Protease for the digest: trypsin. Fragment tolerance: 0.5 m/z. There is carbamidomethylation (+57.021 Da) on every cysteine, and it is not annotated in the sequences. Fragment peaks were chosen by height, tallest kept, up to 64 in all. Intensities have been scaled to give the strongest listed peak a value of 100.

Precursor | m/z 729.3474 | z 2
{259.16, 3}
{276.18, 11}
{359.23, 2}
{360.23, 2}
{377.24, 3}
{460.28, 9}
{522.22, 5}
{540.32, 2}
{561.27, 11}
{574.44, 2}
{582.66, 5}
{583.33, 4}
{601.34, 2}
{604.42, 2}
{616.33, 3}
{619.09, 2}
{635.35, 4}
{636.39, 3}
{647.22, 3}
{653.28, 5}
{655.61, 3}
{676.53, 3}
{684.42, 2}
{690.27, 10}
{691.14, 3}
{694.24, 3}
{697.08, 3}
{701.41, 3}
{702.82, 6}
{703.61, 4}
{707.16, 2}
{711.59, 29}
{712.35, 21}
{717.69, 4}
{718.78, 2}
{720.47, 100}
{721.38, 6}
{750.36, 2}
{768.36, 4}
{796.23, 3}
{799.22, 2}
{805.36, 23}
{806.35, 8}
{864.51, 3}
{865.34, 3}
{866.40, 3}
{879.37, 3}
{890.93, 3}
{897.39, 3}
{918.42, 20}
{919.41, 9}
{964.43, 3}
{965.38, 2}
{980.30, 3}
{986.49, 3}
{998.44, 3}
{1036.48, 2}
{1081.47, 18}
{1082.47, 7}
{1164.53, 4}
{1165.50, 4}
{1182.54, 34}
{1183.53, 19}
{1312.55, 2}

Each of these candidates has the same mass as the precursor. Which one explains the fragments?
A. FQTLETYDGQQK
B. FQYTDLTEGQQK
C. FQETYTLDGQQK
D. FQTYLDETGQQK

FQTYLDETGQQK, listed as D.

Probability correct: 0.99
Peak identities:
b2-NH3: 259.16
b2: 276.18
b3-H2O: 359.23
b3: 377.24
y4: 460.28
b4-H2O: 522.22
b4: 540.32
y5: 561.27
b5-H2O: 635.35
b5: 653.28
y6: 690.27
y6 iso1: 691.14
precursor-H2O²⁺: 720.47
b6-H2O: 750.36
b6: 768.36
y7: 805.36
y7 iso1: 806.35
b7-H2O: 879.37
b7: 897.39
y8: 918.42
y8 iso1: 919.41
b8: 998.44
y9: 1081.47
y9 iso1: 1082.47
y10-H2O: 1164.53
y10: 1182.54
b10: 1183.53